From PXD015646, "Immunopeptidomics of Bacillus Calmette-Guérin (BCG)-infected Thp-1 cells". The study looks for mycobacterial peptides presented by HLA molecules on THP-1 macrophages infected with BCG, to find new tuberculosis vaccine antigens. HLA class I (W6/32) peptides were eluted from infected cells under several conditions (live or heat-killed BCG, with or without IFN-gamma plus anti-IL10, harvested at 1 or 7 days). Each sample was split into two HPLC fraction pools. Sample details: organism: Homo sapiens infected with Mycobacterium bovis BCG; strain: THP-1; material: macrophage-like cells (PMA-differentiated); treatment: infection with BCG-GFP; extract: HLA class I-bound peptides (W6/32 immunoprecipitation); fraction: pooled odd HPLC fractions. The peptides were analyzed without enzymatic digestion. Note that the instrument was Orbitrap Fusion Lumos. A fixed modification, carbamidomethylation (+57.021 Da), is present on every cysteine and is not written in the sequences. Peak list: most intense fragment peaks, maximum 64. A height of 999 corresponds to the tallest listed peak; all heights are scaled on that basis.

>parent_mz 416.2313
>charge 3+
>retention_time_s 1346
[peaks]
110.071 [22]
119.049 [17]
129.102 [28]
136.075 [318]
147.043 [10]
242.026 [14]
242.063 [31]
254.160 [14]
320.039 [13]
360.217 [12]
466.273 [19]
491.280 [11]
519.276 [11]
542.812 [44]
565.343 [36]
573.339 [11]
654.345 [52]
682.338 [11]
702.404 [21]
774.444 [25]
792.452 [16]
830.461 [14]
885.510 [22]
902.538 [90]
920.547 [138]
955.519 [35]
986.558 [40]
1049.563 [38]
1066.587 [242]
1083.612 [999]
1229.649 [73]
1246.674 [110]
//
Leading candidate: YPRQHVRKY (near certain, 99%)
Chemical formula: C57H87N19O13 | Theoretical neutral mass: 1245.6731 Da | Precursor error: -0.8 ppm | Bond coverage: 6 of 8 | Observed mass: 1245.672 Da | Order taken from the database: R7-Y9
Labelled peaks:
ion	m/z
y8	1083.612
immonium Y	136.075
y8-NH3	1066.587
p	1246.674
a5	654.345
y7	986.558
y4	565.343
internal PRQHVR	774.444
immonium H	110.071
y5	702.404
y3	466.273
internal PR	254.160
y6	830.461
internal PRQH	519.276
b5	682.338